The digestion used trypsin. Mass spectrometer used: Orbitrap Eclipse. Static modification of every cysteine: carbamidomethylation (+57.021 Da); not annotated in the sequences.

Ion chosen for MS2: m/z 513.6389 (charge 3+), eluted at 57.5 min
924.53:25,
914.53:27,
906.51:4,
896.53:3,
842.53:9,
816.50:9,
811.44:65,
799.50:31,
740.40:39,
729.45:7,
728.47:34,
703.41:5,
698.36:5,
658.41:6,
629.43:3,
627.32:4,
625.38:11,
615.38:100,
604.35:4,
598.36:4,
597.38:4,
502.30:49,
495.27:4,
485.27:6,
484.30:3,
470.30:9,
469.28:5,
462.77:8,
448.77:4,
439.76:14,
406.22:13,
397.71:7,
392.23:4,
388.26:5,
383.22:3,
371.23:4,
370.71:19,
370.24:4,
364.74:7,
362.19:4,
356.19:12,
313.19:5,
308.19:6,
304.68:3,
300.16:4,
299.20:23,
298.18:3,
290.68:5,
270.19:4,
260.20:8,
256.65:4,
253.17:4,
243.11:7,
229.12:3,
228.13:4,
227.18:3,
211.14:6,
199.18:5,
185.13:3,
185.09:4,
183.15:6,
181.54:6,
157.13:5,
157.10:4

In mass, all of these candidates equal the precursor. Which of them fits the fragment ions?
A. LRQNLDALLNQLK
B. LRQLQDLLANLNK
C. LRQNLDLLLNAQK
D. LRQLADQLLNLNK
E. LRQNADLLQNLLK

The answer is A. b and y ions matched: 19 for A, 1 for B, 8 for C, 1 for D and 12 for E.

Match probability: 99%
Explained peaks:
260.20 y_2
388.26 y_3
502.30 y_4
615.38 y_5
308.19 y_5++
728.47 y_6
364.74 y_6++
799.50 y_7
914.53 y_8
270.19 b_2
256.65 b_4++
625.38 b_5
313.19 b_5++
740.40 b_6
370.71 b_6++
811.44 b_7
406.22 b_7++
924.53 b_8
462.77 b_8++
370.24 y_3-H2O
371.23 y_3-NH3
485.27 y_4-NH3
598.36 y_5-NH3
253.17 b_2-NH3
495.27 b_4-NH3
304.68 b_5-NH3++
362.19 b_6-NH3++
397.71 b_7-NH3++
906.51 b_8-H2O
597.38 a_5
896.53 a_8
157.13 AL-CO internal
185.13 AL internal
199.18 LL-CO internal
227.18 LL internal
228.13 NL internal
229.12 LD internal
243.11 QN internal
300.16 LDA internal
356.19 QNL internal
469.28 LLNQ internal